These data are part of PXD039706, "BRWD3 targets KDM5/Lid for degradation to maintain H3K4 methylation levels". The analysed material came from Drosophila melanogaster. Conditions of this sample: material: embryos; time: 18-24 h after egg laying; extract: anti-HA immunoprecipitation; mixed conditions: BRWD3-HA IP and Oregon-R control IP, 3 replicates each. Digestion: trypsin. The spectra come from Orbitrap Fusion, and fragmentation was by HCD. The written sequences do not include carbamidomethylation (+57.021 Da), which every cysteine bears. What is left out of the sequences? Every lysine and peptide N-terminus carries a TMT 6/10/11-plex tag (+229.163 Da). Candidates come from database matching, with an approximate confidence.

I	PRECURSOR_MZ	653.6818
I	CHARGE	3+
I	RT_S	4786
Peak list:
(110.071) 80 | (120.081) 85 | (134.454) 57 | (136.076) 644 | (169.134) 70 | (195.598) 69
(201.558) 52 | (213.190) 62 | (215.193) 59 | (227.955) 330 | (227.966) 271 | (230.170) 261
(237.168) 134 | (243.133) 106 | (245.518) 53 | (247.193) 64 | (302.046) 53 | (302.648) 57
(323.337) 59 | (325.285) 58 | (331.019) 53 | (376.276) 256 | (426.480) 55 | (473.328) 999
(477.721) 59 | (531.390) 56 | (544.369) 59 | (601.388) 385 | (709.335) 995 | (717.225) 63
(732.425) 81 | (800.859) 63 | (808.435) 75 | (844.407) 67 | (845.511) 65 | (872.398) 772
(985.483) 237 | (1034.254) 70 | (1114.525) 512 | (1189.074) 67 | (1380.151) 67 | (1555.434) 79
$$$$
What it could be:
1) SYNDYLELMGAPK (confidence 99%)
Elemental formula: C83[13C]8H141N17[15N]2O26S
Calculated monoisotopic mass: 1958.0225 Da
Error: +0.5 ppm
Matched intensity: 72%
Bonds covered: 9 of 12
Protein: Chorion peroxidase (Pxt, Q9VEG6)
Observed mass: 1958.024 Da
Order not fixed by the main ion series: S1-D4
Peaks accounted for: y1 at 376.276 | y2 at 473.328 | y2²⁺ at 237.168 | y3 at 544.369 | y4 at 601.388 | y5 at 732.425 | y6 at 845.511 | b4 at 709.335 | b5 at 872.398 | b6 at 985.483 | b7 at 1114.525 | a5 at 844.407 | internal LE at 243.133 | Y immonium at 136.076 | intact tag at 230.170